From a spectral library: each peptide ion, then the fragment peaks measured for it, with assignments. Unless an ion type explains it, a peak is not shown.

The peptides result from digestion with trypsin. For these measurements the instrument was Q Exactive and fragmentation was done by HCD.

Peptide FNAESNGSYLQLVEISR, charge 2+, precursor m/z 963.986
136.075 (15) = imm Y
175.120 (22) = y1+
262.119 (56) = b2+
262.151 (31) = y2+
333.158 (35) = b3+
375.239 (23) = y3+
504.279 (82) = y4+
603.346 (54) = y5+
716.435 (48) = y6+
844.494 (60) = y7+
957.569 (70) = y8+
1120.642 (66) = y9+
1207.684 (37) = y10+
1264.693 (100) = y11+
1378.730 (58) = y12+
1465.767 (99) = y13+
1594.797 (37) = y14+
1665.849 (30) = y15+
Estimated confidence: 99%